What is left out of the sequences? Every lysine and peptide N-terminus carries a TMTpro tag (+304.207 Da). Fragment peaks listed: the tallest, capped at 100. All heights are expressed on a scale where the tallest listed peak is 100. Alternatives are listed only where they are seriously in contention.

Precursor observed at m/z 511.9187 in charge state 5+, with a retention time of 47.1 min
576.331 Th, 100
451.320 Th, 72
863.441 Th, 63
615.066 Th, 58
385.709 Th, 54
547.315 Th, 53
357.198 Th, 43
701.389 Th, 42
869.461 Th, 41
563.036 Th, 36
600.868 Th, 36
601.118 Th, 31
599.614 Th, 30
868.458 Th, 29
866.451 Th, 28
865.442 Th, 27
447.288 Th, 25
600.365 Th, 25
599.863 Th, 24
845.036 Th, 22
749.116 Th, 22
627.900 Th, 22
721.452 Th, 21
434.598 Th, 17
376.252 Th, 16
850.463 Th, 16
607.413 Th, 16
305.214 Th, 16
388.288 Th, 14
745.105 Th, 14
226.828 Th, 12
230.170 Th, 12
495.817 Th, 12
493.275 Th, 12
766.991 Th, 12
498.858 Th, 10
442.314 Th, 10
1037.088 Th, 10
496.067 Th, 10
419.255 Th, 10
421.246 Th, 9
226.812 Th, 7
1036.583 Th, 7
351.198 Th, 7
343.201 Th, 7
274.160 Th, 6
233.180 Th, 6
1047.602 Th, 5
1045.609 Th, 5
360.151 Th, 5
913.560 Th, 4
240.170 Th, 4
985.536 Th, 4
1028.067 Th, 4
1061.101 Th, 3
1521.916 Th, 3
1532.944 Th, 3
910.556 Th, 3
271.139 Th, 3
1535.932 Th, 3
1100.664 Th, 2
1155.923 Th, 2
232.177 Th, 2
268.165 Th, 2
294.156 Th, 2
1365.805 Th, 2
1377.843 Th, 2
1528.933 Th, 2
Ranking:
  AAEHGVKEEIKK: 99%
Modifications: only the fixed ones; Calculated mass: 2554.5589 Da; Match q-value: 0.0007; Protein's organism: Bdellovibrio bacteriovorus; Precursor neutral mass: 2554.557 Da
Matched peaks:
451.320 → y1 +K
442.314 → y2++ +K
498.858 → y3++ +I
627.900 → y5++ +EE
563.036 → y6+++ +K
615.066 → y8+++ +GV
376.252 → b1 +A
447.288 → b2 +A
576.331 → b3 +E
357.198 → b4++ +H
385.709 → b5++ +G
434.598 → b7+++ +VK
294.156 → int. HGV
305.214 → intact tag
Another precursor seems to contribute: NQPGINGVK, 3+, precursor 512.31. Ions: b2 547.315, y3 607.413, b4 701.389, y4 721.452, b7 985.536

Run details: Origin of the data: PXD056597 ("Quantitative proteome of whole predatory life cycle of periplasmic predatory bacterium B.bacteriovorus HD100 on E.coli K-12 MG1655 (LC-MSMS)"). The sample under study is from Bdellovibrio bacteriovorus HD100. The sample: strain: HD100 and K-12 MG1655; material: cell pellet; genotype: wild type; medium: Ca/HEPES buffer. Proteins were digested with trypsin. MS/MS acquired on Orbitrap Fusion Lumos.